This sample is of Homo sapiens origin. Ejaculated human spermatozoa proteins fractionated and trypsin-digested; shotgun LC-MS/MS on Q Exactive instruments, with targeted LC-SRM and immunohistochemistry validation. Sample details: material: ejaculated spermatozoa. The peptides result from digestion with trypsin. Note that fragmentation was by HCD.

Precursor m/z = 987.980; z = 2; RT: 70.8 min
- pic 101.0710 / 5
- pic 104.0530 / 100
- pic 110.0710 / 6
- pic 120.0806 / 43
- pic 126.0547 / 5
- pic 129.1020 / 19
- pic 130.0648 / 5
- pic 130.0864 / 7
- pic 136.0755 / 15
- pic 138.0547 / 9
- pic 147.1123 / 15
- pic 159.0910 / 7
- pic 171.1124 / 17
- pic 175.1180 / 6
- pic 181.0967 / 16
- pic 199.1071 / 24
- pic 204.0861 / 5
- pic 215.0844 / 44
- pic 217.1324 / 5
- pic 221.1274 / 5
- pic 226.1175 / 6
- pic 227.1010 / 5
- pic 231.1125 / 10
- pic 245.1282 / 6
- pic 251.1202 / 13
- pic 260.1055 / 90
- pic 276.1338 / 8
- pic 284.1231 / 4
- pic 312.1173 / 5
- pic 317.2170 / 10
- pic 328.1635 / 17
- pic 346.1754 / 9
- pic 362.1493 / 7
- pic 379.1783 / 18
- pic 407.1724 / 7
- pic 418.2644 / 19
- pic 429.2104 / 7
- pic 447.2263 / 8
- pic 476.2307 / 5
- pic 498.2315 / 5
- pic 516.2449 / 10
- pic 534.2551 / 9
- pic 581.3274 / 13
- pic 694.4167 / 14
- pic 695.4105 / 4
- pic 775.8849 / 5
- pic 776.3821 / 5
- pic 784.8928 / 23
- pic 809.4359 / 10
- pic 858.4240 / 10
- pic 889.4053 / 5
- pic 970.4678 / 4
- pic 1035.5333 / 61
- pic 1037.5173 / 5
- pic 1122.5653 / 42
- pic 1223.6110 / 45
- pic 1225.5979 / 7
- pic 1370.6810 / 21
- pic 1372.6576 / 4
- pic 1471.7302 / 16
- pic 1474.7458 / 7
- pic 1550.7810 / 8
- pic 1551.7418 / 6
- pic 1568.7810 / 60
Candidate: GAMFPTFTSPEDLYTGIK
Assignment confidence: 0.99
Modifications: none; Molecular formula: C91H135N19O28S; Bond coverage: 13 of 17; From protein: Sperm-associated microtubule inner protein 4 (SPMIP4, Q8N865); Location: 157-174; Observed mass: 1973.945 Da
Peak identities:
147.1123,y1
317.2170,y3
418.2644,y4
581.3274,y5
694.4167,y6
809.4359,y7
1035.5333,y9
1122.5653,y10
1223.6110,y11
1370.6810,y12
1471.7302,y13
1568.7810,y14
784.8928,y14(2+)
858.4240,y15(2+)
260.1055,b3
407.1724,b4
129.1020,y1-H2O
130.0864,y1-NH3
1550.7810,y14-H2O
1551.7418,y14-NH3
775.8849,y14-H2O(2+)
776.3821,y14-NH3(2+)
101.0710,a2
379.1783,a4
171.1124,internal GI
181.0967,internal PT-H2O
199.1071,internal PT
217.1324,internal FP-CO
227.1010,internal PE
245.1282,internal FP
328.1635,internal FPT-H2O
346.1754,internal FPT
534.2551,internal PTFTS
104.0530,Imm-M
120.0806,Imm-F
136.0755,Imm-Y